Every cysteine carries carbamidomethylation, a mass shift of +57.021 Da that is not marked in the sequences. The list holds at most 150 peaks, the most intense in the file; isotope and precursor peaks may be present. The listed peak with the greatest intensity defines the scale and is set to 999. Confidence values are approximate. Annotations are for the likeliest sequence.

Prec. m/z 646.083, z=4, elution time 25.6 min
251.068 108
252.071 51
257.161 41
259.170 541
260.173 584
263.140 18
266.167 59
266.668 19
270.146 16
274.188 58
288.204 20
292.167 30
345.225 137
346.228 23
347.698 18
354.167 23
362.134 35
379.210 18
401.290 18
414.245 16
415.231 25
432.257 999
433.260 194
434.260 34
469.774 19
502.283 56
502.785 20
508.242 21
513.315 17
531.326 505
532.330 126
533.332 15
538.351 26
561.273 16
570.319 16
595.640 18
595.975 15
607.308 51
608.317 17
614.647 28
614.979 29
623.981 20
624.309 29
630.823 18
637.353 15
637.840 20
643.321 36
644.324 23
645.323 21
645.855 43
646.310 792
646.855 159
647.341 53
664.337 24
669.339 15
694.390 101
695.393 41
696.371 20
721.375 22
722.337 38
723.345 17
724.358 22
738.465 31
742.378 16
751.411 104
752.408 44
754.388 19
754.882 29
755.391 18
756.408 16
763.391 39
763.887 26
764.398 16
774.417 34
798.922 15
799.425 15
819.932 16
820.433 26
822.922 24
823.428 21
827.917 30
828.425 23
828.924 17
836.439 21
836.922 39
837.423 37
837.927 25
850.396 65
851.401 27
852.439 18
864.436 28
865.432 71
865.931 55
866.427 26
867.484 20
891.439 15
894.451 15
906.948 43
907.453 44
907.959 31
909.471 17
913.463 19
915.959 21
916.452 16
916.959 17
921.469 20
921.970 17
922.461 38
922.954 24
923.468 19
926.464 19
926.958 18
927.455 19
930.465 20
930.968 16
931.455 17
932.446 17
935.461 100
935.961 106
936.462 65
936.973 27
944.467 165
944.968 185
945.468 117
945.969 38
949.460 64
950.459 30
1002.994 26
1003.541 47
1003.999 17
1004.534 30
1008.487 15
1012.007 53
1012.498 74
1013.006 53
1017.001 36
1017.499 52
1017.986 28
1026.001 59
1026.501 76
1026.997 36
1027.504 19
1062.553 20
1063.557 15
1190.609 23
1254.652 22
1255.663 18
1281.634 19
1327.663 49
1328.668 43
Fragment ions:
* 257.161 = y2-NH3
* 263.140 = internal YV
* 266.167 = y5²⁺
* 266.668 = y5²⁺ isotope
* 274.188 = y2
* 292.167 = internal YK
* 345.225 = y3
* 346.228 = y3 isotope
* 347.698 = y6²⁺
* 362.134 = b3-H2O
* 379.210 = internal IQH
* 414.245 = y4-H2O
* 415.231 = y4-NH3
* 432.257 = y4
* 433.260 = y4 isotope
* 434.260 = y4 2nd isotope
* 508.242 = b4
* 513.315 = y5-H2O
* 531.326 = y5
* 532.330 = y5 isotope
* 533.332 = y5 2nd isotope
* 607.308 = b5
* 608.317 = b5 isotope
* 664.337 = b11²⁺
* 694.390 = y6
* 695.393 = y6 isotope
* 722.337 = b6
* 723.345 = b6 isotope
* 751.411 = y7
* 752.408 = y7 isotope
* 754.388 = b13-H2O²⁺
* 763.391 = b13²⁺
* 763.887 = b13²⁺ isotope
* 827.917 = b14-H2O²⁺
* 828.425 = b14-H2O²⁺ isotope
* 828.924 = b14-H2O²⁺ 2nd isotope
* 836.922 = b14²⁺
* 837.423 = b14²⁺ isotope
* 837.927 = b14²⁺ 2nd isotope
* 850.396 = b7
* 851.401 = b7 isotope
* 865.432 = b15²⁺
* 865.931 = b15²⁺ isotope
* 866.427 = b15²⁺ 2nd isotope
* 906.948 = b16-H2O²⁺
* 907.453 = b16-H2O²⁺ isotope
* 907.959 = b16-H2O²⁺ 2nd isotope
* 915.959 = b16²⁺
* 921.469 = a8
* 931.455 = b8-H2O
* 932.446 = b8-NH3
* 935.461 = b17-H2O²⁺
* 935.961 = b17-H2O²⁺ isotope
* 936.462 = b17-H2O²⁺ 2nd isotope
* 944.467 = b17²⁺
* 944.968 = b17²⁺ isotope
* 945.468 = b17²⁺ 2nd isotope
* 945.969 = b17²⁺ 3rd isotope
* 949.460 = b8
* 950.459 = b8 isotope
* 1017.001 = b18-H2O²⁺
* 1017.499 = b18-H2O²⁺ isotope
* 1026.001 = b18²⁺
* 1026.501 = b18²⁺ isotope
* 1026.997 = b18²⁺ 2nd isotope
* 1027.504 = b18²⁺ 3rd isotope
* 1062.553 = b9
* 1063.557 = b9 isotope
* 1190.609 = b10
* 1254.652 = y12
* 1255.663 = y12 isotope
* 1327.663 = b11
* 1328.668 = b11 isotope
First choice: DTYKVDQVIQHPTFGTGYVSAVR
P(correct): 99%
Lower-ranked matches: none in contention
Modifications: none | Formula: C116H177N31O36 | Calculated mass: 2580.2973 Da | Explained intensity: 55% | Cleavages seen: 17 of 22 | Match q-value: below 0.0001

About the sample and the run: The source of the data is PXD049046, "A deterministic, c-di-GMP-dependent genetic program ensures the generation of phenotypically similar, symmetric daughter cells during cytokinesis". Origin (species): Myxococcus xanthus. Sample details: material: cells; treatment: biotin 100 µM and cephalexin 35 µg/ml; time: 4 h; medium: 1% CTT liquid medium; extract: streptavidin enrichment of biotinylated proteins, on-bead tryptic digest. Peptides were generated by digestion with trypsin. Instrument used: Orbitrap Exploris 480. Fragmentation used: HCD.